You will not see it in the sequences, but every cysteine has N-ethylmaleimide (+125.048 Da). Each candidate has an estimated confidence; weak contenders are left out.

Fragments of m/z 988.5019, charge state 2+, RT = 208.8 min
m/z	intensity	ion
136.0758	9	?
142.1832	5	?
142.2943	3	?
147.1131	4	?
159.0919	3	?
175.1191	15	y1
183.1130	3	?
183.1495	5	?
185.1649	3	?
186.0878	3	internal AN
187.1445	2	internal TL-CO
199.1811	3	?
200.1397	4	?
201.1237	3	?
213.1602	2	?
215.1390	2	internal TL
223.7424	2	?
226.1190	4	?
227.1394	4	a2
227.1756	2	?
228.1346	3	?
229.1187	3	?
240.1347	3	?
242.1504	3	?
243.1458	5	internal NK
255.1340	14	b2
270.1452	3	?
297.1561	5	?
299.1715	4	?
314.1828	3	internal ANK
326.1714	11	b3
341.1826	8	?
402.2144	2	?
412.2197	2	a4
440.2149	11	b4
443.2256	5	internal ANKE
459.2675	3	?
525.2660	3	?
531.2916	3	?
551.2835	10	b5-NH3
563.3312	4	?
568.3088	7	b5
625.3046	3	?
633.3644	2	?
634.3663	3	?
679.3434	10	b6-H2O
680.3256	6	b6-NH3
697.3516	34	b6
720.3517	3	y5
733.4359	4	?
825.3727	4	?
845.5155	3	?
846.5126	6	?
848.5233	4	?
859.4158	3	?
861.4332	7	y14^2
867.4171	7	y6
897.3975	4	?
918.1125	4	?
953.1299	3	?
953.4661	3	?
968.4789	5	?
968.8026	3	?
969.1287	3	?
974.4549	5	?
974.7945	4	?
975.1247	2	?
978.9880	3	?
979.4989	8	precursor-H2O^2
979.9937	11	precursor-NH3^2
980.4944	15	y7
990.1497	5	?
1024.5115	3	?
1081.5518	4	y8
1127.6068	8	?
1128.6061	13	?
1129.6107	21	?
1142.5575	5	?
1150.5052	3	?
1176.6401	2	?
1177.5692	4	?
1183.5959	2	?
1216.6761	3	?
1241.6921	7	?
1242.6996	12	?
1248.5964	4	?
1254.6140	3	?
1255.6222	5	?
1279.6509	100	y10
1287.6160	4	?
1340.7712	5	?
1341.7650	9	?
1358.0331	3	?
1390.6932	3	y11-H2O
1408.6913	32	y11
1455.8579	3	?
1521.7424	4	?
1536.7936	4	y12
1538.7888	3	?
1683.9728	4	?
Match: [Delta:H(2)C(2)]-IDANKEPTTLFCFAVR
Confidence: probable
PTMs: an acetaldehyde adduct on the N-terminus
Calculated mass: 1974.9873 Da
Matched intensity: 52%
Cleavages seen: 10 of 15
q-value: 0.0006
Organism: Drosophila melanogaster
Observed mass: 1974.989 Da

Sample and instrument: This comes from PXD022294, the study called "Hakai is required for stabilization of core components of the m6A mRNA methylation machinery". The specimen is from Drosophila melanogaster. Experimental condition: strain: S2R+; material: cells; genotype: control knockdown (lacZ dsRNA). The proteins underwent trypsin digestion. Run on Q Exactive Plus, fragmented with HCD.